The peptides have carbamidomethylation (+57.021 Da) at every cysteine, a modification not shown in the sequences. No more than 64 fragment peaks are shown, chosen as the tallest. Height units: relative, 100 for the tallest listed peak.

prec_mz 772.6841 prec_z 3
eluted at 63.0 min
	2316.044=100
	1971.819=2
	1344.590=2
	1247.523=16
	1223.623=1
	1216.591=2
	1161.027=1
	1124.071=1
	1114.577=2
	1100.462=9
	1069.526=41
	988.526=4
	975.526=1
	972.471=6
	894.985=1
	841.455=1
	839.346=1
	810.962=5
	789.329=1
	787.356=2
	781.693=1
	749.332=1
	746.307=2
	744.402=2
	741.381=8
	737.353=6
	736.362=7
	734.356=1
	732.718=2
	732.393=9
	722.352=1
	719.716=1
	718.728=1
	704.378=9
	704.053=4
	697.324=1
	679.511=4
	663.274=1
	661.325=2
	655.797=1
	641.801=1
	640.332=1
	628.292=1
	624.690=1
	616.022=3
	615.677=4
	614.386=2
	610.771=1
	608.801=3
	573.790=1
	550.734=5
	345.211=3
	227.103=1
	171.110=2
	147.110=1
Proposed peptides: {"YTDKDDTFNFPYSTFEPTK": "90%"}
Mods: none
Error: +1.5 ppm
Intensity explained: 65%
Cleavages seen: 6 of 18
From protein: Succinyl-diaminopimelate desuccinylase (CPM_0812, A0A1N5U5H6)
Observed mass: 2315.030 Da
Order not shown by the fragments: Y1-T7, F8-N9, Y12-E16, P17-T18
Marked peaks: 147.110: y(1), 345.211: y(3), 550.734: b(9)++, 608.801: y(10)++, 789.329: b(13)-NH3++, 839.346: b(7), 972.471: y(8), 1069.526: y(9), 1100.462: b(9), 1216.591: y(10), 1247.523: b(10), 1344.590: b(11), 1971.819: b(16), 2316.044: precursor

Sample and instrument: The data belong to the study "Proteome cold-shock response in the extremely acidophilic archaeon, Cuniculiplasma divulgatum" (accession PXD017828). This one is from Cuniculiplasma divulgatum. Experimental condition: strain: S5 (JCM 30642T); material: cells; medium: modified DSMZ medium 88. Cleavage enzyme: trypsin.